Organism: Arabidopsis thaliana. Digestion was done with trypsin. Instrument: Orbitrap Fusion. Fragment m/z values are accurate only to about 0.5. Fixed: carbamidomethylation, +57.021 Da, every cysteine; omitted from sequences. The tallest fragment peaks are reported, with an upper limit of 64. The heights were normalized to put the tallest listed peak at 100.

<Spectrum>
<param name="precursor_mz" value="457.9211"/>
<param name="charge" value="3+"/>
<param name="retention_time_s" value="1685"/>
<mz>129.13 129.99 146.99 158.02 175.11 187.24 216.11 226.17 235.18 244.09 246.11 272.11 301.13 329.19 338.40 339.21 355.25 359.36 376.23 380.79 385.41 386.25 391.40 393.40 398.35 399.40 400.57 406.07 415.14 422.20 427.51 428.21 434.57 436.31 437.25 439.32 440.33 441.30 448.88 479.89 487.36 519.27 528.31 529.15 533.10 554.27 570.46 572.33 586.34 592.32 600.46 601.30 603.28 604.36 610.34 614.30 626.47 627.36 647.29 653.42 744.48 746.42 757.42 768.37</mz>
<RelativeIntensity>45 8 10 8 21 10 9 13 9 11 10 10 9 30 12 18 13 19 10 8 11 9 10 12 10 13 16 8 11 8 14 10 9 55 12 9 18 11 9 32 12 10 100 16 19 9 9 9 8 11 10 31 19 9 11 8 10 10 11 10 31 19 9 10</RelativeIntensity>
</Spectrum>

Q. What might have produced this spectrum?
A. TSKPSPFGAARPR
Certainty: very high, 99%
Other candidates: none found

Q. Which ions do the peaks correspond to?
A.
175.11  y1
272.11  y2
428.21  y3
436.31  y8(2+)
479.89  y9(2+)
528.31  y10(2+)
570.46  y5
592.32  y11(2+)
627.36  y6